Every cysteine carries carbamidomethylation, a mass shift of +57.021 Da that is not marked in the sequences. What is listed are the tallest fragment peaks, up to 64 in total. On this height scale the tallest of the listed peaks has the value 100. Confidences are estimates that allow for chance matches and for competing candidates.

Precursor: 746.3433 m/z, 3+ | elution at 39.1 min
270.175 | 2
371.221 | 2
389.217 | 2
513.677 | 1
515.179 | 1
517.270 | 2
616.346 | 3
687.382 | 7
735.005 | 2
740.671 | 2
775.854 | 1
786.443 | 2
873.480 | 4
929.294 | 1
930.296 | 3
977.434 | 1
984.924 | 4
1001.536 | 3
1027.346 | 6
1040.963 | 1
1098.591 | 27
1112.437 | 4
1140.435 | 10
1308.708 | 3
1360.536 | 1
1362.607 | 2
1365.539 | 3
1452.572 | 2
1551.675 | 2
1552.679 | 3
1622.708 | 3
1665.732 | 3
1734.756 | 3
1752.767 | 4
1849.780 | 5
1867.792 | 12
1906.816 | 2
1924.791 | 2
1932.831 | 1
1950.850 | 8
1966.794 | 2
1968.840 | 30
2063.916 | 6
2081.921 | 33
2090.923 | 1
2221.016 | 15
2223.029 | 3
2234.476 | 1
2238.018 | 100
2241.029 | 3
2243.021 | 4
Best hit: GVITDSDGMPLPGASVAVQGGQK and an iron(III) ion in place of three protons (+52.911 Da), position not fixed by the fragments
Confidence: strong
Competing matches: none in contention
Observed mass: 2236.008 Da
Fragment matches: 389.217 y4, 517.270 y5, 616.346 y6, 687.382 y7, 740.671 parent-NH3^3, 786.443 y8, 873.480 y9, 929.294 b9, 1001.536 y11, 1040.963 y21^2, 1098.591 y12, 1308.708 y14, 1734.756 y18-NH3, 1849.780 y19-NH3, 2063.916 y21-NH3, 2090.923 b22

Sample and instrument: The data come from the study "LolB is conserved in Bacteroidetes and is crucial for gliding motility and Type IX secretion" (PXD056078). organism=Flavobacterium johnsoniae. Cleavage enzyme: trypsin. Run on timsTOF Pro.